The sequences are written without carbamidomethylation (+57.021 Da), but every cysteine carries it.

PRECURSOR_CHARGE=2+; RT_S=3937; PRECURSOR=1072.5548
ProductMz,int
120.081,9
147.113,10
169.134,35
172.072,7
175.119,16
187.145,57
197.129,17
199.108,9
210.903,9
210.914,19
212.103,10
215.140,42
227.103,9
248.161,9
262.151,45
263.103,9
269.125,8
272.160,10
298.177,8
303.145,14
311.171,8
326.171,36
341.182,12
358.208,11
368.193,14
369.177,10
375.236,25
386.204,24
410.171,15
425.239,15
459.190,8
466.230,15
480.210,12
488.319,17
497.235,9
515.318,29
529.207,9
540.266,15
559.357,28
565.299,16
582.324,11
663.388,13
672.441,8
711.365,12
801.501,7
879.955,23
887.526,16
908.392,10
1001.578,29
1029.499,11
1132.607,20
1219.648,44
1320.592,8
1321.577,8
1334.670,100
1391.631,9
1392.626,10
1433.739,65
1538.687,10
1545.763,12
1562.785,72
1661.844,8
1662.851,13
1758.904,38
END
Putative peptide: TIGNPVEVDSMNSQLALISR 0.99
PTMs: none
Molecular formula: C90H154N26O32S
Calculated mass: 2143.0943 Da
Precursor mass error: +0.3 ppm
Matched intensity: 74%
Neutral mass: 2143.095 Da
Annotation: int(GN) (172.072) | y1 (175.119) | a2 (187.145) | b2-H2O (197.129) | int(NP) (212.103) | b2 (215.140) | y2 (262.151) | int(GNP) (269.125) | b3 (272.160) | int(NPV) (311.171) | int(PVE) (326.171) | y3-NH3 (358.208) | b4-H2O (368.193) | b4-NH3 (369.177) | y3 (375.236) | b4 (386.204) | int(PVEV) (425.239) | b5-NH3 (466.230) | y4 (488.319) | int(PVEVD) (540.266) | y5 (559.357) | b6-NH3 (565.299) | b6 (582.324) | y6 (672.441) | b7 (711.365) | y16++ (879.955) | y8 (887.526) | y9 (1001.578) | y10 (1132.607) | y11 (1219.648) | y12 (1334.670) | y13 (1433.739) | y14-NH3 (1545.763) | y14 (1562.785) | y15 (1661.844) | y15 M+1 (1662.851) | y16 (1758.904)

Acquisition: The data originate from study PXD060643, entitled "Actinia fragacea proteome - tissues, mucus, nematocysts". The sample analysed here came from Actinia fragacea. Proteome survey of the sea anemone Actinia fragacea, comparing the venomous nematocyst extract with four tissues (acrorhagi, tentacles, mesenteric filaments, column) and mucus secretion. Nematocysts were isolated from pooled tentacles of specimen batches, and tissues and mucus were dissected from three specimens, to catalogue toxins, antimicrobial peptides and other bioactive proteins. Experimental condition: extract: SDT buffer protein extract, trypsin digest. Cleavage enzyme: trypsin. Measured on Q Exactive HF (HCD).